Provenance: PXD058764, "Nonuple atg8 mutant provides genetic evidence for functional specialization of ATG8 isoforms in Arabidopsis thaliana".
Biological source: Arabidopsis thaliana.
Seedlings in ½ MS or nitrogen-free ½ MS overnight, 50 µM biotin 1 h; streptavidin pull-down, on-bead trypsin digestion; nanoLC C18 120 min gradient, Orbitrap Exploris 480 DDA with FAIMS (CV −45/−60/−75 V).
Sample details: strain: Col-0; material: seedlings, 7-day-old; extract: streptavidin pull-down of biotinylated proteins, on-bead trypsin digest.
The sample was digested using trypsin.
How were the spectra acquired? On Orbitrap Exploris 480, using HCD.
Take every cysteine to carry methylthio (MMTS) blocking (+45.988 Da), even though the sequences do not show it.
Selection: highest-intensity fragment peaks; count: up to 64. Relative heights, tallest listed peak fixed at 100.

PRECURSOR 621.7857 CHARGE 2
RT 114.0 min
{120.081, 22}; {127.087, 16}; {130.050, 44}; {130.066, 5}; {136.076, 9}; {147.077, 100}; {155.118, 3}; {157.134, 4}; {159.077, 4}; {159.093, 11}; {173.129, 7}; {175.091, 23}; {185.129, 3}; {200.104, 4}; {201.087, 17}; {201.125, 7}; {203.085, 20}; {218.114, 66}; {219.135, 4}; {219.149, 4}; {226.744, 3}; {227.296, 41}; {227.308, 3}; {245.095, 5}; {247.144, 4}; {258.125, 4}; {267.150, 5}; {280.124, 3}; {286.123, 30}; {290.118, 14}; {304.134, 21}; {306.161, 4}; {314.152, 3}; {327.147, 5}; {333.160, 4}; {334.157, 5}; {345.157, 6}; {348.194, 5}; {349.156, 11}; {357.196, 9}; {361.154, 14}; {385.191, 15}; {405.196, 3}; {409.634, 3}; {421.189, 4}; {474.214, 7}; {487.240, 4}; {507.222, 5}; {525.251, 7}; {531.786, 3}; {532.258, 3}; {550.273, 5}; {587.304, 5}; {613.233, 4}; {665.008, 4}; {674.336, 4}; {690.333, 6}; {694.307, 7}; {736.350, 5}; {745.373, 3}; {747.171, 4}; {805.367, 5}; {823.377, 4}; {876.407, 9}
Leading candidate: AMTVFWSAMAQ
Est. probability: 99%
Next best: none
Chemical formula: C56H83N13O15S2
Calculated monoisotopic mass: 1241.5573 Da
Precursor error: -0.4 ppm
Bond coverage: 8 of 10
Measured neutral mass: 1241.557 Da
Ion assignments:
{120.081, 22} "imm F"; {127.087, 16} "n/a"; {130.050, 44} "y1-NH3+"; {130.066, 5} "n/a"; {136.076, 9} "n/a"; {147.077, 100} "y1+"; {155.118, 3} "n/a"; {157.134, 4} "n/a"; {159.077, 4} "internal-SA"; {159.093, 11} "imm W"; {173.129, 7} "internal-TV-CO"; {175.091, 23} "a2+"; {185.129, 3} "n/a"; {200.104, 4} "y2-H2O+"; {201.087, 17} "y2-NH3+"; {201.125, 7} "internal-TV"; {203.085, 20} "b2+"; {218.114, 66} "y2+"; {219.135, 4} "n/a"; {219.149, 4} "internal-VF-CO"; {226.744, 3} "n/a"; {227.296, 41} "n/a"; {227.308, 3} "n/a"; {245.095, 5} "n/a"; {247.144, 4} "internal-VF"; {258.125, 4} "n/a"; {267.150, 5} "n/a"; {280.124, 3} "n/a"; {286.123, 30} "b3-H2O+"; {290.118, 14} "internal-SAM"; {304.134, 21} "b3+"; {306.161, 4} "internal-FW-CO"; {314.152, 3} "n/a"; {327.147, 5} "internal-WSA-H2O"; {333.160, 4} "n/a"; {334.157, 5} "internal-FW"; {345.157, 6} "internal-WSA"; {348.194, 5} "internal-TVF"; {349.156, 11} "y3+"; {357.196, 9} "n/a"; {361.154, 14} "internal-SAMA"; {385.191, 15} "b4-H2O+"; {405.196, 3} "n/a"; {409.634, 3} "n/a"; {421.189, 4} "internal-FWS"; {474.214, 7} "n/a"; {487.240, 4} "n/a"; {507.222, 5} "y5+"; {525.251, 7} "n/a"; {531.786, 3} "n/a"; {532.258, 3} "b5-H2O+"; {550.273, 5} "b5+"; {587.304, 5} "n/a"; {613.233, 4} "n/a"; {665.008, 4} "n/a"; {674.336, 4} "n/a"; {690.333, 6} "n/a"; {694.307, 7} "n/a"; {736.350, 5} "b6+"; {745.373, 3} "n/a"; {747.171, 4} "n/a"; {805.367, 5} "b7-H2O+"; {823.377, 4} "b7+"; {876.407, 9} "b8-H2O+"